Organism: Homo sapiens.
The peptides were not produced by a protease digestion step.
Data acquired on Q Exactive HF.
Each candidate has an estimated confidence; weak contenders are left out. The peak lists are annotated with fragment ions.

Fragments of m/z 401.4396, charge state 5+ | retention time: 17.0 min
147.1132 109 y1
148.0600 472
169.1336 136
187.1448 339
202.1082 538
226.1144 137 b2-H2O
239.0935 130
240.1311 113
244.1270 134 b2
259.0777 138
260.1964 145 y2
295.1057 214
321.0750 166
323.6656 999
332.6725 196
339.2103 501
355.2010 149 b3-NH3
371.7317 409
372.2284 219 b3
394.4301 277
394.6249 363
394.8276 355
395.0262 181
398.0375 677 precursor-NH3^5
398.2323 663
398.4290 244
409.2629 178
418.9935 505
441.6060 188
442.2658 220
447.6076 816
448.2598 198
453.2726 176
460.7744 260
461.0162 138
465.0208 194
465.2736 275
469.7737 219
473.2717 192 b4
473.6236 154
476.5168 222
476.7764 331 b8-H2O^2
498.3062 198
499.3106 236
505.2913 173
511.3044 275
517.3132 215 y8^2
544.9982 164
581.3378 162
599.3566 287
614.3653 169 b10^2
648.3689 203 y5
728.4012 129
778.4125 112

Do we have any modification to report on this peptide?
No.

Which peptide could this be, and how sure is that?
KDKTLLRDEKKMEKLK
Estimated confidence: 99%

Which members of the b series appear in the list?
b2, b3, b4 and b10.

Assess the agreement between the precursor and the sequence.
The theoretical value, m/z 401.4395, yields a relative error of +0.4 ppm.